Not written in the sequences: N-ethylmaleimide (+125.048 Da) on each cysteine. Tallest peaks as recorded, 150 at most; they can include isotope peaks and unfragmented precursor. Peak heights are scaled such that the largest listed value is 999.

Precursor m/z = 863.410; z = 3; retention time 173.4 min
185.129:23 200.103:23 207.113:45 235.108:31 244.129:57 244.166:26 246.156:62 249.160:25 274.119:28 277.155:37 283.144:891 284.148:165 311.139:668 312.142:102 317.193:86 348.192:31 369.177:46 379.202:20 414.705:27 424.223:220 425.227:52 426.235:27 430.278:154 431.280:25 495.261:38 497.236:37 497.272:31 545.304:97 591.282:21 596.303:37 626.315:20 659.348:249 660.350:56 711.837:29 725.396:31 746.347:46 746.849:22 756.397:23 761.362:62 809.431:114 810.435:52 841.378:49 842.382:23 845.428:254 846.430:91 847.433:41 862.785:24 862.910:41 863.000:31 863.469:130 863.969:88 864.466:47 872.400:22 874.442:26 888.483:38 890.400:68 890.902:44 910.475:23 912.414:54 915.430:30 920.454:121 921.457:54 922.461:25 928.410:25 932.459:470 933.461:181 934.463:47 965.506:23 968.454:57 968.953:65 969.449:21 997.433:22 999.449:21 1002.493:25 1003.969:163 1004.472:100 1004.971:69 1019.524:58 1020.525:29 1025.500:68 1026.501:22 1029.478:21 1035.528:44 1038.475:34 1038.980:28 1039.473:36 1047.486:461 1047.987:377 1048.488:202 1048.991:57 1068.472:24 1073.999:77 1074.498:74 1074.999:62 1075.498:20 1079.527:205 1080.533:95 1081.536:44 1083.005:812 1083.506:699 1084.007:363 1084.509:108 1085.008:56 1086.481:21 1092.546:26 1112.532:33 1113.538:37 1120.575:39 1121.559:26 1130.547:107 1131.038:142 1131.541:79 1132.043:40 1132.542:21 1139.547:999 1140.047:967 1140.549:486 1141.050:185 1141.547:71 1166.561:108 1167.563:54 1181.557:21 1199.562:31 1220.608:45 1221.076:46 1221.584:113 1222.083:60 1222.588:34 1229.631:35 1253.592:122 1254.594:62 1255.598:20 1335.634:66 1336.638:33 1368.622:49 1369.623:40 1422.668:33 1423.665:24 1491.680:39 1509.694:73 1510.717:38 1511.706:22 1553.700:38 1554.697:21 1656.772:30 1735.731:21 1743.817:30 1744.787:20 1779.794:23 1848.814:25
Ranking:
#1 FYLASARPEGQDSSFSWNDLAAR 99%
PTMs: none | Matched intensity: 84% | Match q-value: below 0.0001 | Protein match: Methionine--tRNA ligase, cytoplasmic (MetRS, A1ZBE9) | Position in protein: 611-633 | Observed mass: 2587.208 Da
Identified fragments: 1139.55 is y21++; 1140.05 is y21++ isotope; 283.14 is a2+; 1083.01 is y20++; 1083.51 is y20++ isotope; 311.14 is b2+; 1140.55 is y21++ 2nd isotope; 932.46 is y8+; 1047.49 is y19++; 1047.99 is y19++ isotope; 1084.01 is y20++ 2nd isotope; 845.43 is y7+; 659.35 is y6+; 424.22 is b3+; 1079.53 is y9+; 1048.49 is y19++ 2nd isotope; 1141.05 is y21++ 3rd isotope; 933.46 is y8+ isotope; 284.15 is a2+ isotope; 1003.97 is y18++; 430.28 is y4+; 1253.59 is y11+; 809.43 is b7+; 1221.58 is y22++ isotope; 1084.51 is y20++ 3rd isotope; 1166.56 is y10+; 1130.55 is y21-H2O++; 312.14 is b2+ isotope; 1004.47 is y18++ isotope; 545.30 is y5+; 1080.53 is y9+ isotope; 846.43 is y7+ isotope; 317.19 is y3+; 1074.00 is y20-H2O++; 1074.50 is y20-H2O++ isotope; 1509.69 is b14+; 1004.97 is y18++ 2nd isotope; 890.40 is y16++; 1335.63 is b12+; 968.95 is y17++ isotope; 1254.59 is y11+ isotope; 1075.00 is y20-H2O++ 2nd isotope; 246.16 is y2+; 1222.08 is y22++ 2nd isotope; 968.45 is y17++; 1048.99 is y19++ 3rd isotope; 660.35 is y6+ isotope; 1167.56 is y10+ isotope; 425.23 is b3+ isotope; 810.44 is b7+ isotope; 1368.62 is y12+; 934.46 is y8+ 2nd isotope; 746.35 is b14-H2O++; 1221.08 is y22++; 1220.61 is b11+; 207.11 is internal SF-CO; 1081.54 is y9+ 2nd isotope; 890.90 is y16++ isotope; 1035.53 is b9+; 847.43 is y7+ 2nd isotope; 1369.62 is y12+ isotope; 1491.68 is b14-H2O+; 1553.70 is y14+; 495.26 is b4+; 277.16 is internal YL; 1222.59 is y22++ 3rd isotope; 1038.48 is y19-H2O++; 1336.64 is b12+ isotope; 1422.67 is b13+; 235.11 is internal SF; 348.19 is internal YLA; 1656.77 is b15+; 915.43 is y8-NH3+; 711.84 is b13++; 1038.98 is y19-H2O++ isotope; 274.12 is internal SW; 426.24 is b3+ 2nd isotope; 414.71 is y7-NH3++; 1092.55 is b10+; 431.28 is y4+ isotope; 249.16 is internal YL-CO; 1423.67 is b13+ isotope; 185.13 is internal LA; 1779.79 is y16+; 746.85 is b14-H2O++ isotope; 872.40 is b16++; 969.45 is y17++ 2nd isotope; 1554.70 is y14+ isotope; 1075.50 is y20-H2O++ 3rd isotope; 1255.60 is y11+ 2nd isotope

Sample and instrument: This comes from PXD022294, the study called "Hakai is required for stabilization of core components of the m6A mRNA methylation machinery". Taxonomy: Drosophila melanogaster. Recorded for this sample: strain: S2R+; material: cells; genotype: control knockdown (lacZ dsRNA). Proteolysis was carried out with trypsin. Fragment spectra were generated by HCD and measured on Q Exactive Plus.